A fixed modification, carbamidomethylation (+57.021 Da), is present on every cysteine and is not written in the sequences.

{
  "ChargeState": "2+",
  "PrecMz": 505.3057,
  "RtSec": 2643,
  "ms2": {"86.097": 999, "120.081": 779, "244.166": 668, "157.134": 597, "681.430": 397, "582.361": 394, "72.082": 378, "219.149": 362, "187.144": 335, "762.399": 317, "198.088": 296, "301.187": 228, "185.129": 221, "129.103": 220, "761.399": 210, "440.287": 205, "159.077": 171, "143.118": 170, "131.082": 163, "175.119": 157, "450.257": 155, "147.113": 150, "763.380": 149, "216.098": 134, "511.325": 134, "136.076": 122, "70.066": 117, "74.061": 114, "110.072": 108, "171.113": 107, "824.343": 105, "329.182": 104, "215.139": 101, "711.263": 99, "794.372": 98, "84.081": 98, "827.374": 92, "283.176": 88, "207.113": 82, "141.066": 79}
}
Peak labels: 70.066 = P immonium | 72.082 = V immonium | 74.061 = T immonium | 84.081 = K-NH3 immonium | 86.097 = L/I immonium | 129.103 = y(1)-H2O+ | 131.082 = a(2)+ | 141.066 = b(2)-H2O+ | 143.118 = internal-GL-CO | 147.113 = y(1)+ | 159.077 = b(2)+ | 171.113 = internal-GL | 198.088 = b(3)-H2O+ | 216.098 = b(3)+ | 244.166 = y(2)+ | 301.187 = a(4)+ | 329.182 = b(4)+ | 440.287 = y(4)+ | 511.325 = y(5)+ | 582.361 = y(6)+ | 681.430 = y(7)+
Call: GTGLVAAPVPK
Est. probability: 99%
Other candidates: none close
Modified residues: none
Calculated mass: 1008.5968 Da
Matched intensity: 56%
Cleavages seen: 8 of 10
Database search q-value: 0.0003
Protein match: Small ribosomal subunit protein uS5 (Esi_0345_0012, D7FYI4)
Precursor neutral mass: 1008.597 Da
Order taken from the database: G1-T2, P8-V9

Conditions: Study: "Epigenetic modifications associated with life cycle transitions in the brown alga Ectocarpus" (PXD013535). Organism: Ectocarpus siliculosus. The sample: strain: Ec32; material: histones from isolated nuclei; extract: acid-extracted histones, SDS-PAGE gel band, protease digest. The digestion used trypsin. MS2 spectra: HCD, acquired on Q Exactive HF-X.